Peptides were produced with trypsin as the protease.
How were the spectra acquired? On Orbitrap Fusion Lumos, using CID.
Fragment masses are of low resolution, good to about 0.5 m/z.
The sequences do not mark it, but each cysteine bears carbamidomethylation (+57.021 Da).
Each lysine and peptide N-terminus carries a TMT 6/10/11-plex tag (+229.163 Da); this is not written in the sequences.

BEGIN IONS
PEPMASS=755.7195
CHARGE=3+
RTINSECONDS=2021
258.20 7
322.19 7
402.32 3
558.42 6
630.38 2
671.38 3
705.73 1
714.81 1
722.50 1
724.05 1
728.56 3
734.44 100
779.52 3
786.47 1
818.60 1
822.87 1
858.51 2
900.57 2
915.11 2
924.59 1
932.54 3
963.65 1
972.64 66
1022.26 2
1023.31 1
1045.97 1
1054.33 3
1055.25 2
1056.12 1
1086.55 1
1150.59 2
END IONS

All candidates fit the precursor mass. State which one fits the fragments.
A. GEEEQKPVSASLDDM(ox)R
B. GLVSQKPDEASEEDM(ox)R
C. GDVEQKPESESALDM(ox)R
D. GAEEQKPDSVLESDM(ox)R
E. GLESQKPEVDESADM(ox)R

C fits best. The counts of b and y ions that match are 5 for A, 5 for B, 16 for C, 4 for D and 5 for E.

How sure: 0.99
Ions assigned: 972.64: b14 2+ | 322.19: y2 | 558.42: b6 2+ | 671.38: b8 2+ | 779.52: b10 2+ | 402.32: b2 | 932.54: y14 2+ | 630.38: b4 | 1150.59: y10